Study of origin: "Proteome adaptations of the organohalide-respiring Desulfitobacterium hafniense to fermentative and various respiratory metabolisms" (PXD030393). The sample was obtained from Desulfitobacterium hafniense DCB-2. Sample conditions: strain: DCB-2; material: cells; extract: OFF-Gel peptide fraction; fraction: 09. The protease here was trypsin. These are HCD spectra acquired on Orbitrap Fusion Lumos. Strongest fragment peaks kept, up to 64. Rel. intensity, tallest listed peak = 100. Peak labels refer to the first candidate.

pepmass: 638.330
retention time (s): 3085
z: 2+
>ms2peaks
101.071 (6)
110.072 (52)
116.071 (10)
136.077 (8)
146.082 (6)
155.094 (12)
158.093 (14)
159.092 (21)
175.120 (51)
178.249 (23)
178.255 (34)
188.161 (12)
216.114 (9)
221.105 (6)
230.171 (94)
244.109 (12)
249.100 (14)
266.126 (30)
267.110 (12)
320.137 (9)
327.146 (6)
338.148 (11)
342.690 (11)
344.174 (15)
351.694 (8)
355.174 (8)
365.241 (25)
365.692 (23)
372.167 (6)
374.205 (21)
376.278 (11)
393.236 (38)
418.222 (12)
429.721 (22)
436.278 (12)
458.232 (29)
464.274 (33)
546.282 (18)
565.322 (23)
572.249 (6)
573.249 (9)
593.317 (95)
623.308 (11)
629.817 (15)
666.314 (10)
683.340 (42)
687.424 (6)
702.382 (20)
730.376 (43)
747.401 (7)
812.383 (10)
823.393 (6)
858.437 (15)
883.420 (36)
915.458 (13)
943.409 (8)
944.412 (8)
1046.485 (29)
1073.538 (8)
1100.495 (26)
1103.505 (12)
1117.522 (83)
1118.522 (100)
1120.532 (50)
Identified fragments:
m/z 101.07: imm(Q)
m/z 110.07: imm(H)
m/z 136.08: imm(Y)
m/z 158.09: y1-NH3
m/z 159.09: imm(W)
m/z 175.12: y1
m/z 216.11: internal-GW-CO
m/z 230.17: intact tag
m/z 244.11: internal-GW
m/z 249.10: internal-EH-H2O
m/z 266.13: internal-HQ
m/z 267.11: internal-EH
m/z 320.14: internal-AEH-H2O
m/z 338.15: internal-AEH
m/z 344.17: y2-NH3
m/z 365.24: a1
m/z 365.69: b4^2
m/z 372.17: internal-QGW
m/z 393.24: b1
m/z 418.22: y3
m/z 429.72: b5^2
m/z 436.28: a2
m/z 458.23: b6^2
m/z 464.27: b2
m/z 546.28: y4
m/z 565.32: a3
m/z 593.32: b3
m/z 629.82: prec-NH3^2
m/z 666.31: y5-NH3
m/z 683.34: y5
m/z 702.38: a4
m/z 730.38: b4
m/z 812.38: y6
m/z 858.44: b5
m/z 883.42: y7
m/z 915.46: b6
Assignment: (+229.16)-YAEHQGWR (prob. 99%)
PTMs: a TMT 6/10/11-plex tag on the N-terminus
Formula: C55[13C]4H83N16[15N]O15
Bonds covered: 7 of 7
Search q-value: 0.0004
Organism: Desulfitobacterium hafniense
Observed mass: 1274.645 Da
Order not shown by the fragments: none